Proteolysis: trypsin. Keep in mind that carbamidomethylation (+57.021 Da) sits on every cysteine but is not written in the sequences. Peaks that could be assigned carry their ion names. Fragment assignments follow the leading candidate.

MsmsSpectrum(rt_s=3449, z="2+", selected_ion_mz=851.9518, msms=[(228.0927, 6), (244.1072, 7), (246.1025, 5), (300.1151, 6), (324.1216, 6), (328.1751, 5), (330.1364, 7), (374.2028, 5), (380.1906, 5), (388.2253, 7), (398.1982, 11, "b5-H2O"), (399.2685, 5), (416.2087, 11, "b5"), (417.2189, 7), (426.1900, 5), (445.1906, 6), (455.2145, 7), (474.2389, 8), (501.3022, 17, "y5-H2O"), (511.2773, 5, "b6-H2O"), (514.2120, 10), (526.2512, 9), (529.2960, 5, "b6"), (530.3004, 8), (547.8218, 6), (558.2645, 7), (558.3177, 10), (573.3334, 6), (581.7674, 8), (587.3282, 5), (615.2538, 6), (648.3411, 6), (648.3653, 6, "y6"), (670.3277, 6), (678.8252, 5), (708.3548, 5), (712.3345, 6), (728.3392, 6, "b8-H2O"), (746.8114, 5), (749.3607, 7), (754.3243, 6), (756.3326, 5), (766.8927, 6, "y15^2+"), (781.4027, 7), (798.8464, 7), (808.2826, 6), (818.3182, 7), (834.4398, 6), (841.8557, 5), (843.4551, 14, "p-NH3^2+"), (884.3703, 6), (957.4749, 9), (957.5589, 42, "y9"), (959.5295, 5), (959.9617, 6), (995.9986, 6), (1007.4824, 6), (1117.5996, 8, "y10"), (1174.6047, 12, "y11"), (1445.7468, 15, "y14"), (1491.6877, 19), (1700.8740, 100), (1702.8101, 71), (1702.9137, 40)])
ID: GLSSALGCPIVETSALK [probable, 90%]
Calculated mass: 1701.8971 Da; Precursor error: -4.7 ppm; Intensity explained: 23%; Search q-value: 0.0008; Observed mass: 1701.889 Da